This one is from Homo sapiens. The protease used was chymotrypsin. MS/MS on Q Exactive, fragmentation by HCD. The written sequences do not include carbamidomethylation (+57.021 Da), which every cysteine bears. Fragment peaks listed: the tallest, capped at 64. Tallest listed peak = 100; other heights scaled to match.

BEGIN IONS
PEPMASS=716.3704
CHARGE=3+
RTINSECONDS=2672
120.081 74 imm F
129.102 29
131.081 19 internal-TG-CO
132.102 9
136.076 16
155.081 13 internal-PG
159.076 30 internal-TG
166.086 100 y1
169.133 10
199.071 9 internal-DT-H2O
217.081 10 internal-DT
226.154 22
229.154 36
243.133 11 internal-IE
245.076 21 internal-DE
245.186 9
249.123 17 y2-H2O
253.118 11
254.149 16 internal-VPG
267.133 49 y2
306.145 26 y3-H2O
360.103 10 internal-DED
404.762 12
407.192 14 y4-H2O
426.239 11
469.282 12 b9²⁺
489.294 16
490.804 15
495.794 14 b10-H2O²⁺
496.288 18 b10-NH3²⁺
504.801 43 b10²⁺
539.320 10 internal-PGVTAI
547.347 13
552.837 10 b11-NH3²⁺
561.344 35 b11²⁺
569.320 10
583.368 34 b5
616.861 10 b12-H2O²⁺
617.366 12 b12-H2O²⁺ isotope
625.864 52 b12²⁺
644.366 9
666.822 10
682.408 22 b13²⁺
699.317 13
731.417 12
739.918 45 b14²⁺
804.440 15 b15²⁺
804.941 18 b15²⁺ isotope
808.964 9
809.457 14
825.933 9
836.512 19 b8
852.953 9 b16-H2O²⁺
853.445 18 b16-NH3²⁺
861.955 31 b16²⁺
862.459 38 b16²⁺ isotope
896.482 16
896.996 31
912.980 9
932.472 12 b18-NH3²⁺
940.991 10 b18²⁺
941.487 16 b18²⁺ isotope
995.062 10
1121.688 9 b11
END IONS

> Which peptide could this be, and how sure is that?
QARKVPGVTAIELDEDTGTF [near certain, 99%]

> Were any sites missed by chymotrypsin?
1, located after L13.

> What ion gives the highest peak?
mz=166.086; ion=y1; description=the last residue (F), charge 1+

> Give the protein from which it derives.
RNA-binding protein FXR1 (FXR1, P51114), residues 243 to 262.